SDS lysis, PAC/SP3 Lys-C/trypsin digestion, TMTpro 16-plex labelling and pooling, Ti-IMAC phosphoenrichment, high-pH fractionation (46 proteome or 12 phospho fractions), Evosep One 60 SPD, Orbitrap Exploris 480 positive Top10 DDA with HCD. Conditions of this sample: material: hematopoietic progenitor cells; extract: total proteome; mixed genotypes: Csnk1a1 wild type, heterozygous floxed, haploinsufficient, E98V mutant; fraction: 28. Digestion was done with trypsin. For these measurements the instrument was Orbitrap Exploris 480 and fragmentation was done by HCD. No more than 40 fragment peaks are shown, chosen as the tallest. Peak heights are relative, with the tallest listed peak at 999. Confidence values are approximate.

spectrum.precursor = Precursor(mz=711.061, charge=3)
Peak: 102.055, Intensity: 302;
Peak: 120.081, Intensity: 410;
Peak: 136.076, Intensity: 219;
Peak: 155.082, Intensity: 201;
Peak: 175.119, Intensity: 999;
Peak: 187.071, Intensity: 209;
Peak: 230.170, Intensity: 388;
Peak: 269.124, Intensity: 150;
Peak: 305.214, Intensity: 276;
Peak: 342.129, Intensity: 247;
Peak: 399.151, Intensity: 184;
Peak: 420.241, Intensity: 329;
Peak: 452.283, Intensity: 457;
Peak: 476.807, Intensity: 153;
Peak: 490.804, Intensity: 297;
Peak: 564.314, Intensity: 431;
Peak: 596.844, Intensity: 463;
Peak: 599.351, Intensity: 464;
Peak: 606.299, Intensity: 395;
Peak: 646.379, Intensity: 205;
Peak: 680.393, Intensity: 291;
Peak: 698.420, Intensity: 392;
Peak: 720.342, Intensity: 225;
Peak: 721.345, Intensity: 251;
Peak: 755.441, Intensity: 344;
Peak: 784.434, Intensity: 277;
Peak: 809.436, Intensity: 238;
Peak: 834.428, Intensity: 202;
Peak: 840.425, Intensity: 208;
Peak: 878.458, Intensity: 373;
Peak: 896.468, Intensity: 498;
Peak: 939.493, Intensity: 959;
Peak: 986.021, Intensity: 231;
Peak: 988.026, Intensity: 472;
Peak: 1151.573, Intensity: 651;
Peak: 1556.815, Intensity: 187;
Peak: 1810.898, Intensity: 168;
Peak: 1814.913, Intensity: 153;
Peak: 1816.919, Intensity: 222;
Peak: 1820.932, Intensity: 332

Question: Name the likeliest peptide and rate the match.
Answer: (tmtpro)-DK(tmtpro)QPDVFEFLER
P(correct): 0.99

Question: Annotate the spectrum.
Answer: 102.055 = immonium E, 120.081 = immonium F, 175.119 = y1+, 305.214 = intact tag, 420.241 = b1+, 490.804 = b3++, 564.314 = y4+, 596.844 = b5++, 646.379 = b6++, 784.434 = b8++, 840.425 = y6+, 939.493 = y7+, 1151.573 = y9+

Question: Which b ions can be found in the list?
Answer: b1, b3, b5, b6 and b8.